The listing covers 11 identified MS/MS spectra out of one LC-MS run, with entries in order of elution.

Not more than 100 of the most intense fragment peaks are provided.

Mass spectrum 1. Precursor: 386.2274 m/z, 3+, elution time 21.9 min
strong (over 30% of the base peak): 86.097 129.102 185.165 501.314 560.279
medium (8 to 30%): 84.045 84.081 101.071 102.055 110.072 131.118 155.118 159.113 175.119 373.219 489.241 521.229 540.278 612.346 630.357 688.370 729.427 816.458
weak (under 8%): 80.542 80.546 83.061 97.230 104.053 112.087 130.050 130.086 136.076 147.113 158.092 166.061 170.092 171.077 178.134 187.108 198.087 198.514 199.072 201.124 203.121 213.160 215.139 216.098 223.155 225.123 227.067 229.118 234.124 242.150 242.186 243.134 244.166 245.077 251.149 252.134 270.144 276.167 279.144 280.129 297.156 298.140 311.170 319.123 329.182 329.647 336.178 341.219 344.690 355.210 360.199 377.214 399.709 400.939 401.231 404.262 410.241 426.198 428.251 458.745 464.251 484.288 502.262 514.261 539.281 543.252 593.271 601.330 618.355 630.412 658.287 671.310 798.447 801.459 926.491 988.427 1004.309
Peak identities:
ion	m/z
y1	147.113
y3	404.262
y4	501.314
y5	630.357
y6	729.427
y7	816.458
b2	213.160
b3	341.219
b4	428.251
y1-H2O	129.102
y1-NH3	130.086
y4-NH3	484.288
y5-H2O	612.346
y7-H2O	798.447
y8-NH3^2+	464.251
b4-H2O	410.241
a2	185.165
internal SV-CO	159.113
internal SV	187.108
internal QS-H2O	198.087
internal VE-CO	201.124
internal QS	216.098
internal VE	229.118
internal LQ	242.150
internal LQS-H2O	311.170
internal LQS	329.182
internal PTR	355.210
imm. E-H2O	84.045
imm. K-NH3	84.081
imm. L/I	86.097
imm. Q	101.071
imm. E	102.055
imm. R-NH3	112.087
Best candidate: VLQSVEPTRK
P(correct): 0.99
Likely interfering peptide: LEDLKAENAR (3+, m/z 386.88): y1 175.119, b2 243.134, y3 360.199, y4 489.241, y5 560.279, y6 688.370, y7 801.459

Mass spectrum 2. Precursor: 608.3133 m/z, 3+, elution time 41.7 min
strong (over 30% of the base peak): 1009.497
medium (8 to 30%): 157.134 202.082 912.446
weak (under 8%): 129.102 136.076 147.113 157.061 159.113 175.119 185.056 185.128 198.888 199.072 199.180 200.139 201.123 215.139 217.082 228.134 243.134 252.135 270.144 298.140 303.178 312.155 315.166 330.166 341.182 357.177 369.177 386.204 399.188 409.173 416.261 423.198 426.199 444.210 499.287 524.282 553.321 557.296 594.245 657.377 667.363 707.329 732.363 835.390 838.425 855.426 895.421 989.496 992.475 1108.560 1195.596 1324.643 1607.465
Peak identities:
ion	m/z
y1	175.119
y2	303.178
y3	416.261
y4	553.321
y5	667.363
y7	855.426
y8	912.446
y9	1009.497
y10	1108.560
y11	1195.596
y12	1324.643
b2	185.128
b4	386.204
b5	499.287
y8-NH3	895.421
y9-NH3	992.475
b4-NH3	369.177
a2	157.134
internal ES-H2O	199.072
internal NL-CO	200.139
internal IS	201.123
internal SN	202.082
internal LE-CO	215.139
internal ES	217.082
internal NL	228.134
internal LE	243.134
internal LES-H2O	312.155
internal ISN	315.166
internal LES	330.166
internal SVPG	341.182
internal NLE	357.177
internal SNLE	444.210
internal PGGMNH	594.245
Best candidate: AISNLESVPGGMNHLQR
P(correct): 0.99
From protein: Ubiquilin 1,2, putative (G4M0X2)

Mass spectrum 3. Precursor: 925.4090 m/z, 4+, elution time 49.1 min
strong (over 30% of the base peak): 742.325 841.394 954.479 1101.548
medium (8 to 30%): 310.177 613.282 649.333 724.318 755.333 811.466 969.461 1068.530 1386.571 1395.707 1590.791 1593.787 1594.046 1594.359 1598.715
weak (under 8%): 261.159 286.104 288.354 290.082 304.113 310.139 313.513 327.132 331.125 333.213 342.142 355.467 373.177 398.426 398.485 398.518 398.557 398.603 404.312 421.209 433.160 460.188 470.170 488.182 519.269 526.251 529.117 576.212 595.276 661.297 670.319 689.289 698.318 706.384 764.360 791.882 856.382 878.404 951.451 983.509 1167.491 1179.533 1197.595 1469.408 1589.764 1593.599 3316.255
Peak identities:
ion	m/z
y2	310.177
y4	526.251
y5	613.282
y6	742.325
y7	841.394
y8	954.479
y9	1101.548
b7	755.333
b8	856.382
b9	969.461
b10	1068.530
y3-H2O	421.209
y5-H2O	595.276
y6-H2O	724.318
b9-H2O	951.451
internal FI	261.159
internal ESS-H2O	286.104
internal ESS	304.113
internal SDQ	331.125
internal TESD	433.160
Best candidate: SSSINHETIVQMNDHTDQTESDQFIVESSEYK
P(correct): 0.90
From protein: TMF_TATA_bd domain-containing protein (A0A3Q0KU06)

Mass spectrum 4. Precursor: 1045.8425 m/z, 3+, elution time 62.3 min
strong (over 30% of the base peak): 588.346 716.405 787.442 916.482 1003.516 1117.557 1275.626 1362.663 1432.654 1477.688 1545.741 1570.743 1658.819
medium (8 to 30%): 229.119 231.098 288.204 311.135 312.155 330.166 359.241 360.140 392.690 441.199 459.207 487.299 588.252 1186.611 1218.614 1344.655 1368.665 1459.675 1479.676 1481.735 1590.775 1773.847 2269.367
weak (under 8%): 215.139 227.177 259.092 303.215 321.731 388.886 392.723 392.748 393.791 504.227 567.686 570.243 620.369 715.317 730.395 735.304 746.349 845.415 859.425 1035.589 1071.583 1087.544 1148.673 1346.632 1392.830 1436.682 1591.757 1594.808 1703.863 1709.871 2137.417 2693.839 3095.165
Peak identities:
ion	m/z
y2	288.204
y3	359.241
y4	487.299
y5	588.346
y6	716.405
y7	787.442
y8	916.482
y9	1003.516
y10	1117.557
y11	1218.614
y12	1275.626
y13	1362.663
y14	1477.688
y15	1590.775
y16	1703.863
b2	229.119
b3	330.166
b4	459.207
b5	588.252
b12	1432.654
b13	1545.741
b14	1658.819
b15	1773.847
y13-H2O	1344.655
y14-H2O	1459.675
b3-H2O	312.155
b4-H2O	441.199
b5-H2O	570.243
b12-CH4SO	1368.665
internal LT	215.139
internal LI	227.177
internal TE	231.098
internal EE	259.092
internal TEE	360.140
internal EAM[+15.9949]R	504.227
Best candidate: DLTEEVEAM[+15.9949]RLELIDSGTNSEAQTQALR
P(correct): 0.99

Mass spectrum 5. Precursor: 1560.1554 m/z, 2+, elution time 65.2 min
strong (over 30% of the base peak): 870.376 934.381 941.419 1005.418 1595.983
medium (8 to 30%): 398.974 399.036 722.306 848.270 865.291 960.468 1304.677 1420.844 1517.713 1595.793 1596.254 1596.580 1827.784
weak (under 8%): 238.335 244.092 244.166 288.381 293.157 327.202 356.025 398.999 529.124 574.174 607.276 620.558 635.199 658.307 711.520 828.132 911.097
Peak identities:
ion	m/z
y2	244.166
y5	607.276
y6	722.306
y8	934.381
y9	1005.418
b5	574.174
b7	865.291
y3-CH4SO	327.202
y6-CH4SO	658.307
y9-CH4SO	941.419
y15-CH4SO	1517.713
b7-NH3	848.270
internal DQ	244.092
Best candidate: NNDDDQYIWESSAGGTFTIAPDDSEM[+15.9949]PK
P(correct): 0.90
From protein: Putative heat shock protein (A0A3Q0KHG3)

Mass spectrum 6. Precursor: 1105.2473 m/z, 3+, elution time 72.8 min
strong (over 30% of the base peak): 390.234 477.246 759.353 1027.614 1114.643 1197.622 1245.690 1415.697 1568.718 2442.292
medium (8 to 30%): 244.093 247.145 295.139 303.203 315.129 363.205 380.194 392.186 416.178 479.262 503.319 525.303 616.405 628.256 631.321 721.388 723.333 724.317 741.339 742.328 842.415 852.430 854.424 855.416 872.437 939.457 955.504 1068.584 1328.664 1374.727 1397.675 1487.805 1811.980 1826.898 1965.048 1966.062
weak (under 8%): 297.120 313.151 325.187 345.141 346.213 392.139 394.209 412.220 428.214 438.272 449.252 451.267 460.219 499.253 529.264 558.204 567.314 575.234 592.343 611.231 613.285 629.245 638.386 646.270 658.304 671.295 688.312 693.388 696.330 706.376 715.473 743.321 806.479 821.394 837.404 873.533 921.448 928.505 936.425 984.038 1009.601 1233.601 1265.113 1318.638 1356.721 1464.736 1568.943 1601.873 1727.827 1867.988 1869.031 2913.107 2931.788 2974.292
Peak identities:
ion	m/z
y3	303.203
y4	390.234
y5	503.319
y6	616.405
y7	715.473
y9	873.533
y11	1027.614
y12	1114.643
y13	1245.690
y14	1374.727
y15	1487.805
y19	1811.980
y20	1869.031
y21	1966.062
y26	2442.292
b6	688.312
b7	759.353
b8	872.437
b19	1826.898
y11-H2O	1009.601
y14-H2O	1356.721
b6-NH3	671.295
b7-H2O	741.339
b7-NH3	742.328
b8-H2O	854.424
b8-NH3	855.416
internal NE	244.093
internal NEA-H2O	297.120
internal PGGT	313.151
internal NEA	315.129
internal PGGL	325.187
internal ETN	345.141
internal PPPA	363.205
internal PPAN	380.194
internal PGGTV	412.220
internal TNEA	416.178
internal NEAL	428.214
internal PGGLL	438.272
internal PPPAN	477.246
internal PGPGGL	479.262
internal PGGTVI	525.303
internal PGGLLE	567.314
Best candidate: ITETNEALPPPANPGPGGLLEMSPGGTVILSVGK
P(correct): 0.99

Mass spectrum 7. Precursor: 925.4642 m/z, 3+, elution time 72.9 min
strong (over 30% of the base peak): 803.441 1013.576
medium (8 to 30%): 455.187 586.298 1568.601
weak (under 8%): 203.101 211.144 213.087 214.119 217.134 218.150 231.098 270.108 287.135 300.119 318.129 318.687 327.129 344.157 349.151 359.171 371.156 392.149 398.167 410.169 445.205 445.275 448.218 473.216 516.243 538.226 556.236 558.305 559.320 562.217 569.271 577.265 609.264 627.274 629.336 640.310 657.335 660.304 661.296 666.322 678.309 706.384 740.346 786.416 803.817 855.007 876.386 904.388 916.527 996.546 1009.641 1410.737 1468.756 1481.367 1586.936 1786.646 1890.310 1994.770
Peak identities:
ion	m/z
y2	218.150
y4	445.275
y5	559.320
y6	706.384
y7	803.441
y8	916.527
y9	1013.576
y13	1410.737
b2	231.098
b3	318.129
b6	678.309
y7-NH3	786.416
y9-NH3	996.546
b2-H2O	213.087
b3-H2O	300.119
b5-NH3	562.217
b6-H2O	660.304
b8-NH3	904.388
a2	203.101
internal PI	211.144
internal NV	214.119
internal GPD	270.108
internal GPDG	327.129
internal SFN	349.151
internal PFN	359.171
internal TGPD	371.156
internal PDGQ	398.167
internal SFNV	448.218
internal PFNN	473.216
internal PFNNL	586.298
internal PFNNLA	657.335
Best candidate: TESFNVGWTIATGPDGQPIPFNNLAK
P(correct): 0.90

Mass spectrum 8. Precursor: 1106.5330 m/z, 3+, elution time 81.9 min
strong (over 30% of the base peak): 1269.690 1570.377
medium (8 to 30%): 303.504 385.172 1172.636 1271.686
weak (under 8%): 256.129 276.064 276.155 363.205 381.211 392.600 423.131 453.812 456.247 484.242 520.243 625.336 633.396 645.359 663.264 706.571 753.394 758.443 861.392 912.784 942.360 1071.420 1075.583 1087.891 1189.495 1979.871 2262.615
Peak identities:
ion	m/z
y2	276.155
y5	645.359
y6	758.443
y9	1075.583
y10	1172.636
y11	1269.690
b8	942.360
b9-H2O	1071.420
internal PTG	256.129
internal C[+57.0215]D	276.064
internal VPPS	381.211
internal PTGE	385.172
internal FC[+57.0215]D	423.131
internal PTGEV	484.242
internal PPSVMI	625.336
Best candidate: VFC[+57.0215]DFGTDFVVYDPTGEVPPSVMIQQIEK
P(correct): 0.90
From protein: E1 ubiquitin-activating enzyme (A0A3Q0KRK3)

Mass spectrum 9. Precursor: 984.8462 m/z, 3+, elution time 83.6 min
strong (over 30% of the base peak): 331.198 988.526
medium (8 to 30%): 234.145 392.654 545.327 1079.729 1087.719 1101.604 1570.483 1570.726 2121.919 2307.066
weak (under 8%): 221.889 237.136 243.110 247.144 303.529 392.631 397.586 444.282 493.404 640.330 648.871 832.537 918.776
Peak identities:
ion	m/z
y2	234.145
y3	331.198
y4	444.282
y5	545.327
y10	988.526
y11	1101.604
b2	237.136
internal NQ	243.110
internal FV	247.144
Best candidate: VHNQIQLGDEVTAFVEAIGTDGITLPSK
P(correct): 0.90
From protein: Nuclear pore membrane glycoprotein gp210-related (A0A3Q0KNR4)

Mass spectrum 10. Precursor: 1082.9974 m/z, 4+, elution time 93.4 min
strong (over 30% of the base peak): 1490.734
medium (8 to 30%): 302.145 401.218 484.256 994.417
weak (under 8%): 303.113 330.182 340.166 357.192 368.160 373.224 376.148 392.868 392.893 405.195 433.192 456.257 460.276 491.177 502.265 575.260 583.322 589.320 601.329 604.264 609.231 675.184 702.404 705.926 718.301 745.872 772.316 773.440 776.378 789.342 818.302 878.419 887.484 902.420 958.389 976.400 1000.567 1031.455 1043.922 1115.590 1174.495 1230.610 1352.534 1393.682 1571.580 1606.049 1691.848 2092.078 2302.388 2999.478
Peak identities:
ion	m/z
y4	460.276
y5	589.320
y6	702.404
y7	773.440
y8	887.484
y9	1000.567
y10	1115.590
y11	1230.610
y12	1393.682
y13	1490.734
y13^2+	745.872
b10	994.417
b13	1352.534
b10-H2O	976.400
b12-H2O	1174.495
internal AAC[+57.0215]	303.113
internal PYD	376.148
internal PGFV	401.218
internal GPFM	433.192
internal PYDD	491.177
internal PGFVT	502.265
internal PYDDL	604.264
internal PTC[+57.0215]YS	609.231
internal PYDDLN	718.301
Best candidate: TLAAC[+57.0215]SSSTDPTC[+57.0215]YSGFGPFMPGFVTVPYDDLNALEAELK
P(correct): 0.90

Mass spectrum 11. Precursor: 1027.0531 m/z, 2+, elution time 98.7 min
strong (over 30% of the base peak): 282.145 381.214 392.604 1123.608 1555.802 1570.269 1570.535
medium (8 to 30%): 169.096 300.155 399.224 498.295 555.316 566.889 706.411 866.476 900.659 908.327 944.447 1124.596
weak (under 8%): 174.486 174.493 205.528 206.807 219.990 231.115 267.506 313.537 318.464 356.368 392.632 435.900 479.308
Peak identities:
ion	m/z
y8	866.476
y11	1123.608
y15	1555.802
b3	300.155
b4	399.224
b5	498.295
b6	555.316
b3-H2O	282.145
b4-H2O	381.214
Best candidate: [+42.0106]-AVSVVGFDIGSLTSYIGVAR
P(correct): 0.90

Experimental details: Sample source (organism): Schistosoma mansoni. Sample details: material: esophageal fragment; time: adult, 45 days after mouse infection. Proteins were digested with trypsin.